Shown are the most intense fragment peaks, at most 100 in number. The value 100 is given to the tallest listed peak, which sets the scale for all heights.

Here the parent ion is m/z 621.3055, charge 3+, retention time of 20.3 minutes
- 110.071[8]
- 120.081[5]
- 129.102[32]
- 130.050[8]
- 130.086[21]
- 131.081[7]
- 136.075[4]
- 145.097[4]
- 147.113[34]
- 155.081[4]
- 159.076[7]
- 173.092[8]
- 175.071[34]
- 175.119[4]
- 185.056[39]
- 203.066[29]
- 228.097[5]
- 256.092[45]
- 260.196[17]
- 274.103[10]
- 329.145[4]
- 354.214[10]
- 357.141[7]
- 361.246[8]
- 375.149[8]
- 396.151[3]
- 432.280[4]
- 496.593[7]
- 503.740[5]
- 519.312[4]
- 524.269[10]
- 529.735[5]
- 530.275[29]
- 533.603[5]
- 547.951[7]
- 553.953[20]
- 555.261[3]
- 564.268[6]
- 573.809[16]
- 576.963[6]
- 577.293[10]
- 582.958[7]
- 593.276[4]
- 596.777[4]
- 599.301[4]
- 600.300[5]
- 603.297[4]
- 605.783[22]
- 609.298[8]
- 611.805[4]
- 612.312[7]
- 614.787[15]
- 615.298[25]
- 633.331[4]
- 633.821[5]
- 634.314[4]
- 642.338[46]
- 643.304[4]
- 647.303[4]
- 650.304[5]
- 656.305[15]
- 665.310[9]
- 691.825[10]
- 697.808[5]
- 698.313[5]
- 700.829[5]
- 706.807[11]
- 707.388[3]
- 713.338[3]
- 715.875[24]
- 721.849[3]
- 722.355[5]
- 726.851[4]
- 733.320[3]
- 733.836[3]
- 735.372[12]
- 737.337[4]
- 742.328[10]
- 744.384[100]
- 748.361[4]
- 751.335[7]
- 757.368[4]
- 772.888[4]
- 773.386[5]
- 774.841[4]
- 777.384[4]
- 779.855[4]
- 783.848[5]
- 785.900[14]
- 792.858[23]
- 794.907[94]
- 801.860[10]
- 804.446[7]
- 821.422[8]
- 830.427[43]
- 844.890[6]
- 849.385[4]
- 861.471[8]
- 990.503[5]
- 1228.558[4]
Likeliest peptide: DSATGFHREGPTSSATLK, probability 99%
Modified residues: none
Error: -1.0 ppm
Share of listed intensity explained: 73%
Cleavages seen: 15 of 17
Neutral mass: 1860.895 Da
Interpreted peaks:
147.113  y(1)
260.196  y(2)
361.246  y(3)
432.280  y(4)
519.312  y(5)
707.388  y(7)
804.446  y(8)
861.471  y(9)
990.503  y(10)
573.809  y(11)(2+)
642.338  y(12)(2+)
715.875  y(13)(2+)
744.384  y(14)(2+)
794.907  y(15)(2+)
530.275  y(15)(3+)
830.427  y(16)(2+)
553.953  y(16)(3+)
203.066  b(2)
274.103  b(3)
375.149  b(4)
529.735  b(10)(2+)
751.335  b(15)(2+)
801.860  b(16)(2+)
129.102  y(1)-H2O
130.086  y(1)-NH3
633.331  y(12)-H2O(2+)
633.821  y(12)-NH3(2+)
735.372  y(14)-H2O(2+)
785.900  y(15)-H2O(2+)
821.422  y(16)-H2O(2+)
185.056  b(2)-H2O
256.092  b(3)-H2O
357.141  b(4)-H2O
706.807  b(14)-H2O(2+)
742.328  b(15)-H2O(2+)
792.858  b(16)-H2O(2+)
175.071  a(2)
615.298  parent-H2O(3+)
131.081  SA-CO internal
145.097  AT-CO internal
155.081  GP internal
159.076  SA internal
173.092  AT internal
110.071  Imm-H
120.081  Imm-F

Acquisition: Conditions of this sample: run type: standard. MS/MS fragmentation: HCD. These are synthetic peptides, not a digest.